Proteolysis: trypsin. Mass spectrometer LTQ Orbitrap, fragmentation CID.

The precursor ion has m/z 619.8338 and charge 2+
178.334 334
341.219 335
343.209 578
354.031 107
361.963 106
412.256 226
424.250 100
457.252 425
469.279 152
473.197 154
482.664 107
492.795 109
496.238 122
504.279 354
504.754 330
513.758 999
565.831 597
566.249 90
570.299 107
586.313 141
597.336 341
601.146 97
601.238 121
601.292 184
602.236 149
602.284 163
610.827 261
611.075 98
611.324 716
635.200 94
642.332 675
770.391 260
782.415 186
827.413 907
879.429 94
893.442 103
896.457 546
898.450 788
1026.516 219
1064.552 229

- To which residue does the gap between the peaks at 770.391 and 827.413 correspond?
  Delta = 57.022; match: glycine (G) (residue mass 57.021).

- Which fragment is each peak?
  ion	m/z
y3	343.209
y4	457.252
y6	642.332
y7	770.391
y8	827.413
y9	898.450
y10	1026.516
y10²⁺	513.758
y11²⁺	570.299
b3	341.219
b4	412.256
b5	469.279
b6	597.336
b8	782.415
b9	896.457
b11	1064.552
b9-NH3	879.429
prec-H2O²⁺	610.827
prec-NH3²⁺	611.324

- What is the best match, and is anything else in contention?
  1. VLQAGQGQNPAR 99%